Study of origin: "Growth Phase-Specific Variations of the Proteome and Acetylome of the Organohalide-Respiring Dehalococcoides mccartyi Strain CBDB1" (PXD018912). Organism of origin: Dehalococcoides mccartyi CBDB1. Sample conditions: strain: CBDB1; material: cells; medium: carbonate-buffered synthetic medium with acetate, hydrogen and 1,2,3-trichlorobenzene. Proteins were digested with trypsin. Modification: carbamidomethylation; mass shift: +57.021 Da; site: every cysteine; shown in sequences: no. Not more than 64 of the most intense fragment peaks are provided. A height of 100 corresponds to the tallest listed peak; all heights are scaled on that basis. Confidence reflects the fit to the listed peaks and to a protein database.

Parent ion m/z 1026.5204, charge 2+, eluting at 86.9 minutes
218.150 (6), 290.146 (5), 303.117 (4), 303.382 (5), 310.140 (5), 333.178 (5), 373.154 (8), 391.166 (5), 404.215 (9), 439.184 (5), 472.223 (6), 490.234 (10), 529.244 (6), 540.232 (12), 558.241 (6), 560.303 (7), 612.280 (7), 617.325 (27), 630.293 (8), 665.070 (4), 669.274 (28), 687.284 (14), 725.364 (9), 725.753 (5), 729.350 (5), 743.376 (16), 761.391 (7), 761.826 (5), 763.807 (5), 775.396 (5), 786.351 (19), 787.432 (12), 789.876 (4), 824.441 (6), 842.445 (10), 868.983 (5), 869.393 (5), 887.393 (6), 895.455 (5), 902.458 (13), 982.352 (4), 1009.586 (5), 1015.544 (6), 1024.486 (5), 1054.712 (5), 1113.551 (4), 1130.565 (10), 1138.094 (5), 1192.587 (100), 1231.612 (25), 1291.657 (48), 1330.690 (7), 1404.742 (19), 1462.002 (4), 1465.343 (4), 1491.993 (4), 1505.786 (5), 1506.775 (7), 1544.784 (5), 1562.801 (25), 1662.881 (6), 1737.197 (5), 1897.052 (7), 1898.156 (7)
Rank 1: TASMVGTIVPAEITIYDDR
Chance of being right: 99%
Alternative assignments: n/a
Monoisotopic mass: 2051.0245 Da
Precursor mass error: +0.8 ppm
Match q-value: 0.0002
Protein: Large ribosomal subunit protein uL11 (rplK, Q3ZXX7)
Position in protein: 46-64
Organism: Dehalococcoides mccartyi
Fragment matches: y2 +DR = 290.146, y7 = 895.455, y8 +E = 1024.486, y10 +PA = 1192.587, y11 +V = 1291.657, y12 +I = 1404.742, y13 +T = 1505.786, y14 +G = 1562.801, b4 = 391.166, b5 +V = 490.234, b8 +GTI = 761.391, y14-18 = 1544.784, b4-18 = 373.154, b5-18 = 472.223, b6-18 = 529.244, b7-18 = 630.293, b8-18 = 743.376, b9-18 = 842.445